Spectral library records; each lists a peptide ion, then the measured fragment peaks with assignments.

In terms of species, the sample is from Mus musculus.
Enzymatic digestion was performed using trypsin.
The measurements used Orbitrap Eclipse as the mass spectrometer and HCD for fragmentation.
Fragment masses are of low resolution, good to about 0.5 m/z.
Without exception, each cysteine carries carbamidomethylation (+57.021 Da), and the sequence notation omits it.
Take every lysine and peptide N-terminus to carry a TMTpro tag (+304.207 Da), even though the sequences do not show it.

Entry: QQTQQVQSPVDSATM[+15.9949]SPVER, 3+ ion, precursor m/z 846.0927
MZ = 918.71 intensity = 100 ann = b5
MZ = 1240.96 intensity = 86
MZ = 322.81 intensity = 82
MZ = 1304.86 intensity = 81 ann = y12
MZ = 662.68 intensity = 75 ann = b3
MZ = 1017.91 intensity = 74 ann = b6
MZ = 790.68 intensity = 73 ann = b4
MZ = 1108.67 intensity = 69 ann = y10
MZ = 561.51 intensity = 66 ann = b2
MZ = 459.99 intensity = 56
MZ = 1146.00 intensity = 55 ann = b7
MZ = 1327.95 intensity = 54
MZ = 929.61 intensity = 53
MZ = 433.31 intensity = 52 ann = b1
MZ = 331.57 intensity = 51
MZ = 1044.73 intensity = 49
MZ = 1391.97 intensity = 43 ann = y13
MZ = 500.25 intensity = 39 ann = y4
MZ = 386.88 intensity = 39
MZ = 1232.94 intensity = 38 ann = b8
MZ = 993.76 intensity = 37 ann = y9
MZ = 451.19 intensity = 36
MZ = 644.50 intensity = 31
MZ = 509.47 intensity = 31
MZ = 835.35 intensity = 29
MZ = 1143.85 intensity = 28
MZ = 395.42 intensity = 27
MZ = 1241.95 intensity = 25
MZ = 378.23 intensity = 24
MZ = 442.21 intensity = 24
MZ = 434.32 intensity = 23
MZ = 228.35 intensity = 23
MZ = 312.14 intensity = 22
MZ = 1328.82 intensity = 21
MZ = 587.70 intensity = 21 ann = y5
MZ = 587.16 intensity = 19
MZ = 1305.87 intensity = 19 ann = y12 iso1
MZ = 634.48 intensity = 19 ann = a3
MZ = 1207.78 intensity = 18 ann = y11
MZ = 771.37 intensity = 18
MZ = 762.88 intensity = 18
MZ = 989.68 intensity = 17
MZ = 906.67 intensity = 16 ann = y8
MZ = 281.14 intensity = 15
MZ = 1214.93 intensity = 15 ann = b8-H2O
MZ = 315.20 intensity = 15
MZ = 734.41 intensity = 15 ann = y6
MZ = 994.63 intensity = 15 ann = y9 iso1
MZ = 510.26 intensity = 15
MZ = 257.19 intensity = 15
MZ = 399.19 intensity = 14
MZ = 919.62 intensity = 14 ann = b5 iso1
MZ = 230.23 intensity = 14
MZ = 917.60 intensity = 13
MZ = 772.14 intensity = 13
MZ = 842.59 intensity = 12
MZ = 216.16 intensity = 12
MZ = 930.39 intensity = 12
MZ = 825.00 intensity = 12
MZ = 498.43 intensity = 12
MZ = 404.22 intensity = 12
MZ = 599.94 intensity = 11
MZ = 343.17 intensity = 11
MZ = 570.42 intensity = 11 ann = y5-NH3
Posterior probability: 99%

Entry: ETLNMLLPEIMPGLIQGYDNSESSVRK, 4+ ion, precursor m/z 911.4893
MZ = 1028.51 intensity = 100
MZ = 1027.88 intensity = 96 ann = y16++
MZ = 1029.12 intensity = 88
MZ = 762.65 intensity = 88 ann = b4
MZ = 893.84 intensity = 87 ann = b5 or y13++
MZ = 340.30 intensity = 81
MZ = 895.40 intensity = 78
MZ = 1119.87 intensity = 69 ann = b7
MZ = 227.18 intensity = 68
MZ = 1006.79 intensity = 63 ann = b6
MZ = 894.66 intensity = 52
MZ = 1120.92 intensity = 52 ann = b7 iso1
MZ = 381.85 intensity = 50
MZ = 685.90 intensity = 50
MZ = 1263.57 intensity = 45
MZ = 1007.74 intensity = 39 ann = b6 iso1
MZ = 876.64 intensity = 39 ann = b5-NH3
MZ = 1121.90 intensity = 38
MZ = 1264.44 intensity = 35
MZ = 1093.70 intensity = 30
MZ = 774.32 intensity = 29
MZ = 1008.74 intensity = 29
MZ = 1019.53 intensity = 29
MZ = 1094.35 intensity = 29
MZ = 447.34 intensity = 28
MZ = 763.60 intensity = 27 ann = b4 iso1
MZ = 837.78 intensity = 25 ann = y12++
MZ = 773.58 intensity = 25 ann = y11++
MZ = 503.99 intensity = 24
MZ = 764.28 intensity = 23
MZ = 341.28 intensity = 23
MZ = 448.26 intensity = 23
MZ = 838.46 intensity = 21
MZ = 980.14 intensity = 19
MZ = 1211.92 intensity = 19
MZ = 606.06 intensity = 18 ann = y8++
MZ = 268.16 intensity = 18
MZ = 353.30 intensity = 17
MZ = 1093.02 intensity = 15
MZ = 504.51 intensity = 14
MZ = 944.62 intensity = 14
MZ = 979.53 intensity = 14
MZ = 312.17 intensity = 14
MZ = 880.72 intensity = 13 ann = y5
MZ = 533.02 intensity = 12
MZ = 1265.18 intensity = 12
MZ = 858.60 intensity = 12
MZ = 829.21 intensity = 11
MZ = 842.53 intensity = 11 ann = y20+++
MZ = 864.00 intensity = 11
MZ = 744.57 intensity = 10 ann = b4-H2O
MZ = 451.37 intensity = 10 ann = y1
MZ = 950.77 intensity = 10 ann = y14++
MZ = 324.66 intensity = 10
MZ = 1150.45 intensity = 10
MZ = 648.53 intensity = 9 ann = b3
MZ = 535.22 intensity = 9
MZ = 775.08 intensity = 9
MZ = 1018.68 intensity = 9
MZ = 383.37 intensity = 9
MZ = 684.31 intensity = 9
MZ = 509.35 intensity = 9
MZ = 743.53 intensity = 9
MZ = 686.95 intensity = 8
Posterior probability: 99%

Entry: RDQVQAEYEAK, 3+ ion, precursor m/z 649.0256
MZ = 893.36 intensity = 100
MZ = 617.17 intensity = 66
MZ = 895.53 intensity = 60
MZ = 566.53 intensity = 56 ann = b7++
MZ = 896.40 intensity = 55
MZ = 522.44 intensity = 42 ann = y2
MZ = 894.67 intensity = 42
MZ = 466.46 intensity = 32 ann = b5++
MZ = 712.56 intensity = 30 ann = b9++
MZ = 651.59 intensity = 29 ann = y3
MZ = 451.38 intensity = 28 ann = y1
MZ = 814.67 intensity = 27 ann = y4
MZ = 1131.96 intensity = 20 ann = b7
MZ = 552.53 intensity = 19
MZ = 388.42 intensity = 18
MZ = 501.91 intensity = 17 ann = b6++
MZ = 687.56 intensity = 16 ann = b3-NH3
MZ = 452.49 intensity = 16
MZ = 230.25 intensity = 16
MZ = 1396.01 intensity = 15
MZ = 643.23 intensity = 15 ann = parent-H2O+++
MZ = 1142.80 intensity = 14 ann = y7
MZ = 786.64 intensity = 14 ann = b4-NH3
MZ = 288.73 intensity = 14 ann = b2++
MZ = 886.90 intensity = 13
MZ = 305.30 intensity = 12
MZ = 1141.85 intensity = 12
MZ = 884.75 intensity = 12
MZ = 821.29 intensity = 12
MZ = 576.32 intensity = 12 ann = b2
MZ = 1103.80 intensity = 11
MZ = 1014.75 intensity = 11 ann = y6
MZ = 376.32 intensity = 11
MZ = 858.43 intensity = 11
MZ = 1077.72 intensity = 10
MZ = 1266.88 intensity = 10
MZ = 698.62 intensity = 10
MZ = 404.35 intensity = 9
MZ = 1136.77 intensity = 9
MZ = 293.13 intensity = 9
MZ = 488.01 intensity = 9
MZ = 1078.80 intensity = 9
MZ = 352.91 intensity = 9 ann = b3++
MZ = 974.80 intensity = 9
MZ = 885.53 intensity = 8
MZ = 747.92 intensity = 8 ann = b10++
MZ = 931.69 intensity = 8 ann = b5
MZ = 908.19 intensity = 8
MZ = 1114.85 intensity = 8 ann = b7-NH3
MZ = 1139.82 intensity = 8
MZ = 1072.78 intensity = 8
MZ = 521.28 intensity = 7
MZ = 775.56 intensity = 7 ann = a4
MZ = 1140.82 intensity = 7
MZ = 265.13 intensity = 7
MZ = 1294.99 intensity = 7 ann = b8
MZ = 1071.80 intensity = 7
MZ = 362.30 intensity = 7
MZ = 1135.75 intensity = 7
MZ = 883.94 intensity = 7
MZ = 943.67 intensity = 7 ann = y5
MZ = 633.64 intensity = 6 ann = y3-H2O
MZ = 914.71 intensity = 6 ann = b5-NH3
MZ = 1075.83 intensity = 6
Posterior probability: 99%

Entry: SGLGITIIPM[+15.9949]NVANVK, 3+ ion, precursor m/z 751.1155
MZ = 451.43 intensity = 100 ann = y1
MZ = 1060.15 intensity = 95 ann = b8
MZ = 833.79 intensity = 91 ann = b6
MZ = 735.83 intensity = 83 ann = y4
MZ = 408.46 intensity = 70
MZ = 946.71 intensity = 67 ann = b7
MZ = 815.80 intensity = 63 ann = b6-H2O
MZ = 732.78 intensity = 58 ann = b5
MZ = 619.66 intensity = 52 ann = b4
MZ = 597.07 intensity = 46 ann = y8++
MZ = 1129.03 intensity = 45
MZ = 1192.92 intensity = 40 ann = y8
MZ = 664.64 intensity = 40 ann = y3
MZ = 928.71 intensity = 37
MZ = 550.67 intensity = 37 ann = y2
MZ = 417.47 intensity = 35
MZ = 458.37 intensity = 30
MZ = 562.47 intensity = 29 ann = b3
MZ = 245.16 intensity = 27
MZ = 359.23 intensity = 27
MZ = 948.73 intensity = 22 ann = y6
MZ = 430.24 intensity = 21
MZ = 565.03 intensity = 21
MZ = 452.46 intensity = 19 ann = y1 iso1
MZ = 305.35 intensity = 17
MZ = 834.83 intensity = 16
MZ = 388.42 intensity = 15
MZ = 230.31 intensity = 15
MZ = 789.80 intensity = 14
MZ = 465.12 intensity = 14
MZ = 742.45 intensity = 13
MZ = 1032.02 intensity = 13
MZ = 394.25 intensity = 12
MZ = 323.36 intensity = 12
MZ = 918.94 intensity = 11
MZ = 366.51 intensity = 11
MZ = 254.30 intensity = 11
MZ = 450.37 intensity = 11
MZ = 704.68 intensity = 11 ann = a5
MZ = 947.84 intensity = 11
MZ = 529.37 intensity = 11
MZ = 418.41 intensity = 10
MZ = 1111.97 intensity = 10
MZ = 805.64 intensity = 10
MZ = 647.70 intensity = 10 ann = y3-NH3
MZ = 588.53 intensity = 10
MZ = 618.38 intensity = 10
MZ = 579.49 intensity = 10
MZ = 404.49 intensity = 9
MZ = 929.79 intensity = 9
MZ = 233.27 intensity = 9
MZ = 449.41 intensity = 9 ann = b2
MZ = 653.47 intensity = 9
MZ = 1193.81 intensity = 9 ann = y8 iso1
MZ = 508.50 intensity = 9
MZ = 295.17 intensity = 9
MZ = 310.56 intensity = 9
MZ = 644.99 intensity = 9
MZ = 475.37 intensity = 8
MZ = 947.35 intensity = 8
MZ = 598.56 intensity = 8
MZ = 534.53 intensity = 8 ann = a3
MZ = 563.58 intensity = 8 ann = b3 iso1
MZ = 395.63 intensity = 8
Posterior probability: 99%

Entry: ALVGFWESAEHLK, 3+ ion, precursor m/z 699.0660
MZ = 451.39 intensity = 100 ann = y1
MZ = 792.67 intensity = 55 ann = b5
MZ = 564.49 intensity = 55 ann = y2
MZ = 971.48 intensity = 46
MZ = 351.23 intensity = 37 ann = y3++
MZ = 635.34 intensity = 36
MZ = 970.45 intensity = 34
MZ = 645.51 intensity = 33 ann = b4
MZ = 489.47 intensity = 25 ann = b2
MZ = 701.53 intensity = 23 ann = y3
MZ = 452.38 intensity = 21 ann = y1 iso1
MZ = 968.52 intensity = 21
MZ = 376.34 intensity = 20 ann = b1
MZ = 793.69 intensity = 20 ann = b5 iso1
MZ = 713.50 intensity = 20
MZ = 565.42 intensity = 19 ann = y2 iso1
MZ = 1395.98 intensity = 18
MZ = 495.19 intensity = 18 ann = y6++
MZ = 969.49 intensity = 18
MZ = 1395.04 intensity = 18
MZ = 468.34 intensity = 15
MZ = 305.26 intensity = 14
MZ = 1173.92 intensity = 14
MZ = 823.58 intensity = 14
MZ = 589.23 intensity = 14
MZ = 388.38 intensity = 13
MZ = 767.01 intensity = 12
MZ = 544.61 intensity = 12
MZ = 351.95 intensity = 11
MZ = 230.17 intensity = 10
MZ = 1108.86 intensity = 10
MZ = 418.40 intensity = 10
MZ = 469.20 intensity = 10
MZ = 588.33 intensity = 10
MZ = 702.47 intensity = 10 ann = y3 iso1
MZ = 624.56 intensity = 9 ann = b9-H2O++
MZ = 599.10 intensity = 9
MZ = 764.47 intensity = 9
MZ = 826.46 intensity = 9
MZ = 1107.90 intensity = 9
MZ = 830.60 intensity = 9 ann = y4
MZ = 394.07 intensity = 9
MZ = 903.23 intensity = 9
MZ = 861.24 intensity = 9
MZ = 804.47 intensity = 9
MZ = 979.79 intensity = 9
MZ = 681.65 intensity = 9
MZ = 648.50 intensity = 9
MZ = 587.42 intensity = 9
MZ = 385.19 intensity = 9
MZ = 693.27 intensity = 9 ann = parent-H2O+++
MZ = 450.54 intensity = 9
MZ = 690.35 intensity = 9
MZ = 407.13 intensity = 9
MZ = 1239.20 intensity = 9
MZ = 832.54 intensity = 9
MZ = 505.46 intensity = 8
MZ = 831.50 intensity = 8
MZ = 967.72 intensity = 8
MZ = 978.74 intensity = 8 ann = b6
MZ = 1269.88 intensity = 8
MZ = 559.55 intensity = 8 ann = y7++
MZ = 745.04 intensity = 8
MZ = 580.16 intensity = 8
Posterior probability: 99%

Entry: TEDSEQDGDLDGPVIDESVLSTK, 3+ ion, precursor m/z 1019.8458
MZ = 639.54 intensity = 100 ann = y3
MZ = 451.42 intensity = 80 ann = y1
MZ = 752.51 intensity = 63 ann = y4
MZ = 1281.87 intensity = 62 ann = b9
MZ = 1109.70 intensity = 58 ann = b7
MZ = 650.41 intensity = 47 ann = b3
MZ = 305.27 intensity = 46
MZ = 552.53 intensity = 45 ann = y2
MZ = 1395.17 intensity = 34 ann = y10
MZ = 233.20 intensity = 32
MZ = 866.52 intensity = 32 ann = b5
MZ = 775.02 intensity = 30 ann = y12++ or b12-H2O++
MZ = 425.39 intensity = 27
MZ = 1182.85 intensity = 26 ann = y8
MZ = 711.65 intensity = 26
MZ = 737.30 intensity = 25 ann = b4
MZ = 230.33 intensity = 24
MZ = 323.18 intensity = 23
MZ = 783.67 intensity = 21
MZ = 1166.72 intensity = 21 ann = b8
MZ = 314.30 intensity = 20
MZ = 701.79 intensity = 20
MZ = 517.58 intensity = 20
MZ = 994.56 intensity = 20 ann = b6
MZ = 790.55 intensity = 19
MZ = 1067.90 intensity = 19 ann = y7
MZ = 418.43 intensity = 18
MZ = 404.35 intensity = 18
MZ = 753.62 intensity = 18 ann = y4 iso1
MZ = 615.39 intensity = 17
MZ = 851.54 intensity = 17 ann = y5
MZ = 201.14 intensity = 17
MZ = 832.77 intensity = 17 ann = y13++ or b13++
MZ = 508.64 intensity = 16
MZ = 229.42 intensity = 16
MZ = 999.38 intensity = 16
MZ = 1171.10 intensity = 16
MZ = 588.21 intensity = 16
MZ = 892.82 intensity = 16
MZ = 388.45 intensity = 15
MZ = 288.04 intensity = 15
MZ = 1155.45 intensity = 15
MZ = 836.74 intensity = 15
MZ = 341.31 intensity = 15
MZ = 1181.57 intensity = 14
MZ = 424.39 intensity = 14
MZ = 870.48 intensity = 14
MZ = 304.28 intensity = 14
MZ = 548.42 intensity = 14
MZ = 523.40 intensity = 14
MZ = 1307.32 intensity = 14
MZ = 226.14 intensity = 14
MZ = 749.97 intensity = 14
MZ = 1101.15 intensity = 14
MZ = 342.39 intensity = 14
MZ = 1137.04 intensity = 13
MZ = 621.49 intensity = 13 ann = y3-H2O
MZ = 427.40 intensity = 13
MZ = 338.21 intensity = 13
MZ = 401.40 intensity = 13
MZ = 604.61 intensity = 13
MZ = 321.15 intensity = 13
MZ = 649.61 intensity = 13
MZ = 671.56 intensity = 13
Posterior probability: 99%